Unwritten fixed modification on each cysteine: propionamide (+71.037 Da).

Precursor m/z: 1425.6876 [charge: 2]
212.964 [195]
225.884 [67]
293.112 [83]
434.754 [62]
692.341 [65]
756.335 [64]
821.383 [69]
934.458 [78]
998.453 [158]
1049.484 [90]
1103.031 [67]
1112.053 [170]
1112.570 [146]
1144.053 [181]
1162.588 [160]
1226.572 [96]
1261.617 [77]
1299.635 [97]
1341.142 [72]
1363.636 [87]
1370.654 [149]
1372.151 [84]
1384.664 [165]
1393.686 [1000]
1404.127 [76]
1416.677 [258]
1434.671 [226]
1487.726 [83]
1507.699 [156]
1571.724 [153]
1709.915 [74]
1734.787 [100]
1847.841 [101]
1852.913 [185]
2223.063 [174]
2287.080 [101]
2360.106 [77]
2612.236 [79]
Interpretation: GIYETPAGTILYHAHLDIEAFTM(ox)DR
Confidence in the match: very likely, 90%
Modifications: oxidation on M23; Theoretical neutral mass: 2849.3694 Da; Mass error: -3.1 ppm; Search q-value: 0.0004; From protein: Argininosuccinate synthase (ASS1, P14568); Protein positions: 280-304; Order not shown by the fragments: G1-T5, P6-I10, L16-D17, I18-E19, A20-R25
Labelled peaks:
212.964 [195] "none"
225.884 [67] "none"
293.112 [83] "none"
434.754 [62] "none"
692.341 [65] "none"
756.335 [64] "y6"
821.383 [69] "none"
934.458 [78] "y8-CH4SO"
998.453 [158] "y8"
1049.484 [90] "y9-CH4SO"
1103.031 [67] "none"
1112.053 [170] "y20-CH4SO^2+"
1112.570 [146] "none"
1144.053 [181] "y20^2+"
1162.588 [160] "none"
1226.572 [96] "y10"
1261.617 [77] "none"
1299.635 [97] "y11-CH4SO"
1341.142 [72] "none"
1363.636 [87] "y11"
1370.654 [149] "none"
1372.151 [84] "none"
1384.664 [165] "none"
1393.686 [1000] "precursor-CH4SO^2+"
1404.127 [76] "none"
1416.677 [258] "precursor-H2O^2+"
1434.671 [226] "y12"
1487.726 [83] "b14"
1507.699 [156] "none"
1571.724 [153] "y13"
1709.915 [74] "none"
1734.787 [100] "y14"
1847.841 [101] "y15"
1852.913 [185] "b17"
2223.063 [174] "none"
2287.080 [101] "y20"
2360.106 [77] "none"
2612.236 [79] "none"

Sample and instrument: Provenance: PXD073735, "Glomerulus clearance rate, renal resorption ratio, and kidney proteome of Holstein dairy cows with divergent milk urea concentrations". The origin of the sample is Bos taurus. The sample: strain: German Holstein; material: kidney cortex and medulla; medium: total mixed ration, 15% crude protein. Proteins were proteolysed with trypsin. The experiment used Q Exactive HF as its mass spectrometer.